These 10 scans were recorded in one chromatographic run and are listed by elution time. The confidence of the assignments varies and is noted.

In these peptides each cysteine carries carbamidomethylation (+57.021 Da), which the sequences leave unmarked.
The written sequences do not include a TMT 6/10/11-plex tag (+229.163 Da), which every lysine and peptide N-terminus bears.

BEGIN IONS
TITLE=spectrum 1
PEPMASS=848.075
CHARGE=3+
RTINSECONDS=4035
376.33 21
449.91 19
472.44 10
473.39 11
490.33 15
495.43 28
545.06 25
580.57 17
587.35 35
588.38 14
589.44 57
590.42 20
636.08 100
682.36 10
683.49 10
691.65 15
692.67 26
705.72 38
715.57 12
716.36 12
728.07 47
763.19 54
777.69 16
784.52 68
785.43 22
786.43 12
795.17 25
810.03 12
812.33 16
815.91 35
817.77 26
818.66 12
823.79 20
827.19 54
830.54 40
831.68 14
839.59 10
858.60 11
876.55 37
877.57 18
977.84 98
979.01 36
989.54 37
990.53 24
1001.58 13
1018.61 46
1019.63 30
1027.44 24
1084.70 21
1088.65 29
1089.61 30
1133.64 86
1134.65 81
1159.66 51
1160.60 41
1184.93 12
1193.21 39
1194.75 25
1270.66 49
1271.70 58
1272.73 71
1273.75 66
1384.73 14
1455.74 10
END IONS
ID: NQDECIVALHDCN[Ammonia-loss]GDVNK
Chance of being right: 70%
Next best: other (30%)
Labelled peaks: 376.33 (y1), 490.33 (y2), 589.44 (y3), 858.60 (y6), 1018.61 (y7), 1133.64 (y8), 1270.66 (y9), 636.08 (y9(2+)), 692.67 (y10(2+)), 728.07 (y11(2+)), 777.69 (y12(2+)), 472.44 (b2), 587.35 (b3), 876.55 (b5), 989.54 (b6), 495.43 (b6(2+)), 1088.65 (b7), 1159.66 (b8), 1272.73 (b9), 705.72 (b10(2+)), 763.19 (b11(2+)), 977.84 (b15(2+)), 473.39 (y2-NH3), 1001.58 (y7-NH3), 683.49 (y10-H2O(2+)), 588.38 (b3 isotope), 590.42 (y3 isotope), 877.57 (b5 isotope), 990.53 (b6 isotope), 1019.63 (y7 isotope), 1160.60 (b8 isotope), 1273.75 (b9 isotope)

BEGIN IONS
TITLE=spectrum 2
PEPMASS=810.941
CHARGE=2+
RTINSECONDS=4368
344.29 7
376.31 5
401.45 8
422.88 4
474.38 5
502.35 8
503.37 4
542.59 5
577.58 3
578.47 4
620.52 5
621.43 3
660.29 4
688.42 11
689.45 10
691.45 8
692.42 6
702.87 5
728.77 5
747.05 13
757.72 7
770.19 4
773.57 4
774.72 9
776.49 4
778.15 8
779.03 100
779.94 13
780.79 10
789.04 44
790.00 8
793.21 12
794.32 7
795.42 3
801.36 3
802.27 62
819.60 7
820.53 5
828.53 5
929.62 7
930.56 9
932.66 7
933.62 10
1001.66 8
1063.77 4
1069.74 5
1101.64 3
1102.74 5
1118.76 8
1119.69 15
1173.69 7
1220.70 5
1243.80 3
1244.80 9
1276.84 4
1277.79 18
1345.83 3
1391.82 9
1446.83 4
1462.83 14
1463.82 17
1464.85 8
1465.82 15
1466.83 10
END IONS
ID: NGTWLQ[Deamidated]ATAATTR
Chance of being right: 70%
Next best: NGTWLQATAATTR via the M+1 peak (10%); N[Deamidated]GTWLQATAATTR (5%)
Taxon: Homo sapiens
Labelled peaks, assuming the first: 620.52 (y6), 691.45 (y7), 933.62 (y9), 1119.69 (y10), 1220.70 (y11), 1277.79 (y12), 344.29 (b1), 401.45 (b2), 688.42 (b4), 930.56 (b6), 1001.66 (b7), 1173.69 (b9), 1244.80 (b10), 1345.83 (b11), 1446.83 (b12), 1101.64 (y10-H2O), 474.38 (a3), 773.57 (a5), 802.27 (precursor-H2O(2+))

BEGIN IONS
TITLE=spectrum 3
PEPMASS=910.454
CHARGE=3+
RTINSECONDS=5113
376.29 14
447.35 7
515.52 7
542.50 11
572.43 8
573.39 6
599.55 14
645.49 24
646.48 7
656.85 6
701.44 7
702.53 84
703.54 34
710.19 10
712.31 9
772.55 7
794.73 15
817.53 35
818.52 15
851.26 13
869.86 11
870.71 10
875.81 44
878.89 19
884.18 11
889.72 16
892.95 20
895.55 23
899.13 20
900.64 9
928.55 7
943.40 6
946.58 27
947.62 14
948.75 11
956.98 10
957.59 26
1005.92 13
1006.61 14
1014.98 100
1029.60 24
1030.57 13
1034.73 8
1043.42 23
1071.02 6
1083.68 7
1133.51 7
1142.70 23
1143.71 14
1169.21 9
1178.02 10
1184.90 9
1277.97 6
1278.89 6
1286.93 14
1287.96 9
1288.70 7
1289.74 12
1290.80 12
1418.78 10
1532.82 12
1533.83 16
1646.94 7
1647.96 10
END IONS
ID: DQVT[Formyl]AQEIFQDNHEDGPTAK
Chance of being right: 90%
PTMs: formylation on T4
Taxon: Homo sapiens
Labelled peaks: 376.29 (y1), 447.35 (y2), 645.49 (y4), 702.53 (y5), 817.53 (y6), 946.58 (y7), 1083.68 (y8), 542.50 (y8(2+)), 599.55 (y9(2+)), 656.85 (y10(2+)), 794.73 (y12(2+)), 851.26 (y13(2+)), 572.43 (b3), 701.44 (b4), 772.55 (b5), 900.64 (b6), 1029.60 (b7), 515.52 (b7(2+)), 1142.70 (b8), 1289.74 (b9), 1532.82 (b11), 1646.94 (b12), 956.98 (b14(2+)), 1043.42 (b16(2+)), 1178.02 (b19(2+)), 928.55 (y7-H2O), 646.48 (y4 isotope), 703.54 (y5 isotope), 818.52 (y6 isotope), 947.62 (y7 isotope), 1030.57 (b7 isotope), 1143.71 (b8 isotope), 1290.80 (b9 isotope)

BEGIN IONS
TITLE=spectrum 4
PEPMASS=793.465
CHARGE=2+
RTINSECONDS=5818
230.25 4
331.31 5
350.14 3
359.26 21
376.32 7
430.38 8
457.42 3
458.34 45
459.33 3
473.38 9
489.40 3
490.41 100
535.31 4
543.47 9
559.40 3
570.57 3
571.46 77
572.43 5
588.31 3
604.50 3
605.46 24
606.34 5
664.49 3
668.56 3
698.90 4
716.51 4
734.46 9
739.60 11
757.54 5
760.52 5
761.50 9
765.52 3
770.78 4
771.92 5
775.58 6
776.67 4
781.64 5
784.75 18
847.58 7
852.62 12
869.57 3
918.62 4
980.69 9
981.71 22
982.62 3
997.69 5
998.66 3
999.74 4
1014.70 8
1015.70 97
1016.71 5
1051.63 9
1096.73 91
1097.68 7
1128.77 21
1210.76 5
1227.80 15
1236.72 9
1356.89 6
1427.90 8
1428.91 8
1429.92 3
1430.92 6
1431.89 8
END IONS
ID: EVLPALEN[Deamidated]NK
Chance of being right: 99%
PTMs: deamidation on N8
Taxon: Homo sapiens
Labelled peaks: 376.32 (y1), 490.41 (y2), 605.46 (y3), 734.46 (y4), 847.58 (y5), 918.62 (y6), 1015.70 (y7), 1128.77 (y8), 1227.80 (y9), 359.26 (b1), 458.34 (b2), 571.46 (b3), 668.56 (b4), 739.60 (b5), 852.62 (b6), 981.71 (b7), 1096.73 (b8), 473.38 (y2-NH3), 588.31 (y3-NH3), 716.51 (y4-H2O), 997.69 (y7-H2O), 331.31 (a1), 430.38 (a2), 543.47 (a3), 784.75 (precursor-H2O(2+)), 459.33 (b2 isotope), 572.43 (b3 isotope), 606.34 (y3 isotope), 982.62 (b7 isotope), 1016.71 (y7 isotope), 1097.68 (b8 isotope)

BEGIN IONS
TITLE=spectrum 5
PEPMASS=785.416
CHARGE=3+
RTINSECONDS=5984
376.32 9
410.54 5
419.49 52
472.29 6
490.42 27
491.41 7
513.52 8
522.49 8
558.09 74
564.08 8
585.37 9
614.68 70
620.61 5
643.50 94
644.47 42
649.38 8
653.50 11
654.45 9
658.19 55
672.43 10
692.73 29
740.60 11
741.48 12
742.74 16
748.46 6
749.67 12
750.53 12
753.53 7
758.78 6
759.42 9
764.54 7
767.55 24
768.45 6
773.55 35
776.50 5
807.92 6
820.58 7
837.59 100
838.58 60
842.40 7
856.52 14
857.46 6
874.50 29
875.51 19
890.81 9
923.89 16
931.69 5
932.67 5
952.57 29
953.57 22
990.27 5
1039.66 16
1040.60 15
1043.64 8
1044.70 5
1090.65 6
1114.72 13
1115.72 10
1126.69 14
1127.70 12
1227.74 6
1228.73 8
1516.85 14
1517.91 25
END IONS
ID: NVSIPSSEALSSDPSYNK via the M+1 peak
Chance of being right: 85%
Next best: NVSIPSSEALSSDPSYN[Deamidated]K (10%)
PTMs: only the fixed ones
Taxon: Homo sapiens
Labelled peaks, assuming the first: 376.32 (y1), 490.42 (y2), 653.50 (y3), 837.59 (y5), 419.49 (y5(2+)), 952.57 (y6), 1039.66 (y7), 1126.69 (y8), 564.08 (y8(2+)), 620.61 (y9(2+)), 643.50 (b4), 1043.64 (b8), 1114.72 (b9), 558.09 (b9(2+)), 1227.74 (b10), 614.68 (b10(2+)), 658.19 (b11(2+)), 1516.85 (b13), 932.67 (b16(2+)), 820.58 (y5-NH3), 692.73 (b12-H2O(2+)), 740.60 (b5 or y4), 491.41 (y2 isotope), 644.47 (b4 isotope), 838.58 (y5 isotope), 953.57 (y6 isotope), 1044.70 (b8 isotope), 1115.72 (b9 isotope), 1127.70 (y8 isotope)

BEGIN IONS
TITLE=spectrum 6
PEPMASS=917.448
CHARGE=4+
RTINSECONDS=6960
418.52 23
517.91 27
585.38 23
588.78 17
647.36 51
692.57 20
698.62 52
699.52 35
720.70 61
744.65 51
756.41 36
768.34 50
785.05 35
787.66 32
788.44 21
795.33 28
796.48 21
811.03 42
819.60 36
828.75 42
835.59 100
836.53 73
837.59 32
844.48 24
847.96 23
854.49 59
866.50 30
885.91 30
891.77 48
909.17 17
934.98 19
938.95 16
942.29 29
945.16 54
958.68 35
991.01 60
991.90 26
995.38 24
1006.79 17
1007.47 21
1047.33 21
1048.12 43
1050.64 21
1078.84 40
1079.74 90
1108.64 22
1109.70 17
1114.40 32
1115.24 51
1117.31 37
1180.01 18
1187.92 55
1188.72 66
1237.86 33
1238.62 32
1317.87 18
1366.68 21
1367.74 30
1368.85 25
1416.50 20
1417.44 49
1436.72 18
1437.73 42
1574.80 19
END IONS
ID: Q[Deamidated]GAVLHPTCVFAGSPEVLHAQELEASNCDGSR
Chance of being right: 55%
Next best: QGAVLHPTCVFAGSPEVLHAQELEASNCDGSR via the M+1 peak (20%); QGAVLHPTCVFAGSPEVLHAQ[Deamidated]ELEASNCDGSR (10%)
Taxon: Homo sapiens
Labelled peaks, assuming the first: 795.33 (y7), 866.50 (y8), 995.38 (y9), 1108.64 (y10), 1006.79 (y18(2+)), 1114.40 (y21(2+)), 1187.92 (y22(2+)), 1367.74 (y25(2+)), 1416.50 (y26(2+)), 517.91 (b8(2+)), 647.36 (b10(2+)), 756.41 (b12(2+)), 785.05 (b13(2+)), 828.75 (b14(2+)), 991.01 (b17(2+)), 744.65 (b19(3+)), 768.34 (b20(3+)), 811.03 (b21(3+)), 891.77 (b23(3+)), 1078.84 (y20(2+) or b28(3+)), 1436.72 (y13 or b25(2+)), 1109.70 (y10 isotope)

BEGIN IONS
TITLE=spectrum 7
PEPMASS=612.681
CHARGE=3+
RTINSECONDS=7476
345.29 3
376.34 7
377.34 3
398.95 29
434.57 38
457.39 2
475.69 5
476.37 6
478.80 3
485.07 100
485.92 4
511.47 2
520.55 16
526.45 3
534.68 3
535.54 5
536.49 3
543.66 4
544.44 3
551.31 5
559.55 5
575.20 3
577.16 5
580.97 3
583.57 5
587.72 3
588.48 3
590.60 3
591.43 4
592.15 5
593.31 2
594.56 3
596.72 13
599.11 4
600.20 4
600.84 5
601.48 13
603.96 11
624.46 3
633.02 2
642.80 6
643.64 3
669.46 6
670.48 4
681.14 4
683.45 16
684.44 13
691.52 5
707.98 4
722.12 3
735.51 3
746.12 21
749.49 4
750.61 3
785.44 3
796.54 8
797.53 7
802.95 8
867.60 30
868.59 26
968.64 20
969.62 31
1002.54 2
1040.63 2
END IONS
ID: NLPEIAPSDPVQIGR via the M+1 peak
Chance of being right: 90%
Next best: NLPEIAPSDPVQ[Deamidated]IGR (5%)
PTMs: only the fixed ones
Taxon: Homo sapiens
Labelled peaks, assuming the first: 345.29 (y3), 669.46 (y6), 968.64 (y9), 485.07 (y9(2+)), 520.55 (y10(2+)), 457.39 (b2), 683.45 (b4), 796.54 (b5), 398.95 (b5(2+)), 867.60 (b6), 434.57 (b6(2+)), 746.12 (b12(2+))

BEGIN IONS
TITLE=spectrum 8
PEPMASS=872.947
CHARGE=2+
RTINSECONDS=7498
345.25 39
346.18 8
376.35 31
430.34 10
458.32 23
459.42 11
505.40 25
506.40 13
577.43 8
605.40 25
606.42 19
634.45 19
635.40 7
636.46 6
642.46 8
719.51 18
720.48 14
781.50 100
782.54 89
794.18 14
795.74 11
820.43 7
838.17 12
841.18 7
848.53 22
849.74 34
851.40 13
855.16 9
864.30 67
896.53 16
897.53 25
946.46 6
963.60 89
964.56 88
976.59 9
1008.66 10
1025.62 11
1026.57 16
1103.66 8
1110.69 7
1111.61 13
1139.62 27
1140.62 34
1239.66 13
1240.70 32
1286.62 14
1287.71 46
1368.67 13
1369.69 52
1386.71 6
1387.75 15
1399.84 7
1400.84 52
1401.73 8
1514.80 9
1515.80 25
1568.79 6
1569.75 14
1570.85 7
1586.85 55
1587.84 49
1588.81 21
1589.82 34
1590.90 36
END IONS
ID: DLFNEDFEEK via the M+1 peak
Chance of being right: 99%
PTMs: only the fixed ones
Labelled peaks: 376.35 (y1), 505.40 (y2), 634.45 (y3), 781.50 (y4), 896.53 (y5), 1025.62 (y6), 1139.62 (y7), 1286.62 (y8), 1399.84 (y9), 345.25 (b1), 458.32 (b2), 605.40 (b3), 719.51 (b4), 848.53 (b5), 963.60 (b6), 1110.69 (b7), 1239.66 (b8), 1368.67 (b9), 946.46 (b6-NH3), 430.34 (a2), 577.43 (a3), 820.43 (a5), 635.40 (y3 isotope)

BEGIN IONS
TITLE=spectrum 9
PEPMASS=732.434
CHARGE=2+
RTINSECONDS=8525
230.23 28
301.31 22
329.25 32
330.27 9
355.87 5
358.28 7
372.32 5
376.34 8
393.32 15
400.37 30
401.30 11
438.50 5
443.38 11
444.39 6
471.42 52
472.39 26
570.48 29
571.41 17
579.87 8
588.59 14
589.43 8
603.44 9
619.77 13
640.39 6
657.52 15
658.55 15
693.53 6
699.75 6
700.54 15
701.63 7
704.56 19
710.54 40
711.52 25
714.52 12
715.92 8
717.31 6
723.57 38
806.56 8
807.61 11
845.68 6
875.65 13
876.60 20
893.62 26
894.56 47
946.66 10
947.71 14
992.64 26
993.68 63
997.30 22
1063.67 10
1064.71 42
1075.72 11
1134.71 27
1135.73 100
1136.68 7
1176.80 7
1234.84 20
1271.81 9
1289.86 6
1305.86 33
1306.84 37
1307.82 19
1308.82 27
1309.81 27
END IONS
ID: VAAVSAFAQTLR via the M+1 peak
Chance of being right: 85%
Next best: VAAVSAFAQ[Deamidated]TLR (10%)
PTMs: only the fixed ones
Taxon: Homo sapiens
Labelled peaks, assuming the first: 806.56 (y7), 893.62 (y8), 992.64 (y9), 1063.67 (y10), 1134.71 (y11), 329.25 (b1), 400.37 (b2), 471.42 (b3), 570.48 (b4), 657.52 (b5), 875.65 (b7), 946.66 (b8), 876.60 (y8-NH3), 640.39 (b5-NH3), 710.54 (b6-H2O), 1271.81 (b11-NH3), 301.31 (a1), 443.38 (a3), 700.54 (a6), 401.30 (b2 isotope)

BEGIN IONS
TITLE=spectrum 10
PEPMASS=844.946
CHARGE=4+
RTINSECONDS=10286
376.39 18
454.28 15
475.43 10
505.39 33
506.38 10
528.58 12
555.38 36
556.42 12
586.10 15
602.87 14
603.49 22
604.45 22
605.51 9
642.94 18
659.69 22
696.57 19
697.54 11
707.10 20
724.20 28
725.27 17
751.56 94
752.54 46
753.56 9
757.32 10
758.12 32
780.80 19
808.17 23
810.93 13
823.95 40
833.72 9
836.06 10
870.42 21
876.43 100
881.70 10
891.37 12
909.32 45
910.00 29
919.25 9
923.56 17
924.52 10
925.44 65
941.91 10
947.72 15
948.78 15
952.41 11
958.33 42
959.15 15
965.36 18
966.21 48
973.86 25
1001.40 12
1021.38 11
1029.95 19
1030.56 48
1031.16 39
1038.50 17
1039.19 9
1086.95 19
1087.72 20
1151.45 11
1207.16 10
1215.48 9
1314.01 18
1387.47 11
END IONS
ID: EPVPVPVQEIEIDSTTELDGHQEVEK via the M+1 peak
Chance of being right: 80%
Next best: EPVPVPVQEIEIDSTTELDGHQ[Deamidated]EVEK (20%)
Taxon: Homo sapiens
Labelled peaks, assuming the first: 376.39 (y1), 505.39 (y2), 528.58 (y7(2+)), 586.10 (y8(2+)), 707.10 (y10(2+)), 808.17 (y12(2+)), 909.32 (y14(2+)), 1029.95 (y16(2+)), 1086.95 (y17(2+)), 1151.45 (y18(2+)), 1215.48 (y19(2+)), 555.38 (b3), 751.56 (b5), 947.72 (b7), 881.70 (b14(2+)), 506.38 (y2 isotope), 556.42 (b3 isotope), 752.54 (b5 isotope)

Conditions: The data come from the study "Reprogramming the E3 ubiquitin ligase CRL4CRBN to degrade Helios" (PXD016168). Origin (species): Homo sapiens. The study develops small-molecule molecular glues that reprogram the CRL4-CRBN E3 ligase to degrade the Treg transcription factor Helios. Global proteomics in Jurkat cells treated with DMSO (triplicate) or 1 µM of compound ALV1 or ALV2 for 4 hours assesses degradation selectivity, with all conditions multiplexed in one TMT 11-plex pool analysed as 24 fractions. Sample conditions: run type: fraction series; strain: Jurkat; material: cells; health: T-cell acute lymphoblastic leukemia cell line; time: 4 hours; tmt channels: vehicle (DMSO) x3, ALV1 1 µM, ALV2 1 µM; fraction: 18. The protease here was trypsin. Fragmentation by CID; spectra measured on Orbitrap Fusion Lumos. The fragment scans are low resolution (about ±0.5 m/z).